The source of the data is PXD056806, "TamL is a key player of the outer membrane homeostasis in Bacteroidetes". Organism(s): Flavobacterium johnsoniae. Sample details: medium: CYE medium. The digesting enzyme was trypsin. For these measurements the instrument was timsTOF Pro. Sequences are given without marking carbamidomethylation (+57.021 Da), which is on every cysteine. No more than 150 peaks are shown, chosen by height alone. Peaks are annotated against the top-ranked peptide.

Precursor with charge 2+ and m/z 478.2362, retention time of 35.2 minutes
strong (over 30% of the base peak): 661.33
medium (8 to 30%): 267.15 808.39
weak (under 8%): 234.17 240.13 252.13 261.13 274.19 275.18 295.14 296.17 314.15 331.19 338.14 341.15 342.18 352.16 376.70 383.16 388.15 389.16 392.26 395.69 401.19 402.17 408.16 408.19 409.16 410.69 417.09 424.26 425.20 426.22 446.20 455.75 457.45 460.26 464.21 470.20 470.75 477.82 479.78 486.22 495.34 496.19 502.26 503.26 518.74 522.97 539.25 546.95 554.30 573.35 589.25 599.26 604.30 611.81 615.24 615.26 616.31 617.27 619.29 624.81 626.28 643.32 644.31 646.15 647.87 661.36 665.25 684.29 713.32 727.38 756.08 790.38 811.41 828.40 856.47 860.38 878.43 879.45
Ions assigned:
274.19: y2
503.26: y4
252.13: y4^2
604.30: y5
661.33: y6
808.39: y7
295.14: b2
352.16: b3
486.22: y4-NH3
643.32: y6-H2O
644.31: y6-NH3
790.38: y7-H2O
395.69: y7-H2O^2
665.25: b6-NH3
267.15: a2
388.15: int. GTND
Sequence: FFGTNDVR (confidence 99%)
PTMs: none
Calculated mass: 954.4559 Da
Intensity explained: 66%
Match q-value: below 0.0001
Order not shown by the fragments: N5-D6, V7-R8